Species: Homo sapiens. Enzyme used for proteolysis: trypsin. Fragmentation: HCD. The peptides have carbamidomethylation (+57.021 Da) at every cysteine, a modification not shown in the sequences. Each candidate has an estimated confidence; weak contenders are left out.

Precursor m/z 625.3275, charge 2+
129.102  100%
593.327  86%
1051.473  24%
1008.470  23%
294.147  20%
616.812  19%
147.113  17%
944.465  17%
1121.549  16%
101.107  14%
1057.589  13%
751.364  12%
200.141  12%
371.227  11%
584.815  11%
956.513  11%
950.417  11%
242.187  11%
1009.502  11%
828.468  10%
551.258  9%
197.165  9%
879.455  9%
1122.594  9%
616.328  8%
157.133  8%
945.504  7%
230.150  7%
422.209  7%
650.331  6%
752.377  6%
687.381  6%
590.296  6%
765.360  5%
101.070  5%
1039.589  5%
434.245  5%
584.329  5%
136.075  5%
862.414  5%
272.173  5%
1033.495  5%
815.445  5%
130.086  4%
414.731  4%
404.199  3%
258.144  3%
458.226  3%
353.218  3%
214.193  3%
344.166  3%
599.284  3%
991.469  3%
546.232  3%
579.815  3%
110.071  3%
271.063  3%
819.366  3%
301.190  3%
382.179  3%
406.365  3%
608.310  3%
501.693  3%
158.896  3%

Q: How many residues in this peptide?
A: 10 residues long.

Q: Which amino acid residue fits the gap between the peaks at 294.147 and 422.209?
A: That is a gap of 128.062, so it matches glutamine (Q) (residue mass 128.059).

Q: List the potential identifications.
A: KLEQTVEQM[Oxidation]K, 99%

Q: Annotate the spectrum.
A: y1 = 147.11, y2 = 294.15, y3 = 422.21, y4 = 551.26, y5 = 650.33, y6 = 751.36, y8 = 1008.47, y9 = 1121.55, b2 = 242.19, b3 = 371.23, b7²⁺ = 414.73, b8 = 956.51, y1-H2O = 129.10, y1-NH3 = 130.09, y2-CH4SO = 230.15, y3-H2O = 404.20, y7-NH3 = 862.41, y8-CH4SO = 944.47, b3-H2O = 353.22, a1 = 101.11, a2 = 214.19, parent-CH4SO²⁺ = 593.33, parent-H2O²⁺ = 616.33, parent-NH3²⁺ = 616.81, internal EQTV = 458.23, Q immonium = 101.07